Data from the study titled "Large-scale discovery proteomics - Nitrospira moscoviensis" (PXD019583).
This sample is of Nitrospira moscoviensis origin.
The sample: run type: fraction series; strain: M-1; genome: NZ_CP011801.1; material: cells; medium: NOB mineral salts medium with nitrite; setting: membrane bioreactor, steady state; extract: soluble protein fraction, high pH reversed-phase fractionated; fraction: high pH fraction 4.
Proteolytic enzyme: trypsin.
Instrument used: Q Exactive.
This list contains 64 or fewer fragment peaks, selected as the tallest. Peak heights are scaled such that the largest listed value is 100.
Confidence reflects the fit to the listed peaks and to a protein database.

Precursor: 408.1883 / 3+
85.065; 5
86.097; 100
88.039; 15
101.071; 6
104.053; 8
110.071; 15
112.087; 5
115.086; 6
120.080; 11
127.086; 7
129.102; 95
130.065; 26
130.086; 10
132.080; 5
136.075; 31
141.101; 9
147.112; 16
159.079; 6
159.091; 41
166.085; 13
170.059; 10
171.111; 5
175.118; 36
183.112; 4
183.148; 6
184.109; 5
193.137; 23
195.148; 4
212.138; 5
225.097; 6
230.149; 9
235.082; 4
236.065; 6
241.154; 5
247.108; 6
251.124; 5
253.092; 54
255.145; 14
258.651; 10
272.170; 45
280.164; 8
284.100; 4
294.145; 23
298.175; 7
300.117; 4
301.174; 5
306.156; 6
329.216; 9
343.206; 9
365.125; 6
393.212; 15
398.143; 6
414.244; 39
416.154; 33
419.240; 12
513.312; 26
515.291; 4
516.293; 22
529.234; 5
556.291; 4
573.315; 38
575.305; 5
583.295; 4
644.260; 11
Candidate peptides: {"DHYLDWVM[Oxidation]K": "99%"}
Elemental formula: C56H79N13O16S; Precursor error: -4.7 ppm; Intensity explained: 51%; Bonds covered: 7 of 8; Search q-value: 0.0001; Organism: Nitrospira moscoviensis; Precursor neutral mass: 1221.543 Da; Stretches of unproven order: D1-H2
Peak annotations:
85.065; 5 "?"
86.097; 100 "imm L/I"
88.039; 15 "a1"
101.071; 6 "?"
104.053; 8 "imm M"
110.071; 15 "imm H"
112.087; 5 "?"
115.086; 6 "?"
120.080; 11 "?"
127.086; 7 "?"
129.102; 95 "y1-H2O"
130.065; 26 "?"
130.086; 10 "y1-NH3"
132.080; 5 "?"
136.075; 31 "imm Y"
141.101; 9 "?"
147.112; 16 "y1"
159.079; 6 "?"
159.091; 41 "imm W"
166.085; 13 "?"
170.059; 10 "?"
171.111; 5 "?"
175.118; 36 "?"
183.112; 4 "?"
183.148; 6 "?"
184.109; 5 "?"
193.137; 23 "?"
195.148; 4 "?"
212.138; 5 "?"
225.097; 6 "a2"
230.149; 9 "y2-CH4SO"
235.082; 4 "b2-H2O"
236.065; 6 "?"
241.154; 5 "?"
247.108; 6 "?"
251.124; 5 "?"
253.092; 54 "b2"
255.145; 14 "?"
258.651; 10 "?"
272.170; 45 "?"
280.164; 8 "?"
284.100; 4 "?"
294.145; 23 "y2"
298.175; 7 "?"
300.117; 4 "?"
301.174; 5 "?"
306.156; 6 "?"
329.216; 9 "y3-CH4SO"
343.206; 9 "?"
365.125; 6 "?"
393.212; 15 "y3"
398.143; 6 "b3-H2O"
414.244; 39 "?"
416.154; 33 "b3"
419.240; 12 "?"
513.312; 26 "?"
515.291; 4 "y4-CH4SO"
516.293; 22 "?"
529.234; 5 "b4"
556.291; 4 "?"
573.315; 38 "?"
575.305; 5 "?"
583.295; 4 "?"
644.260; 11 "b5"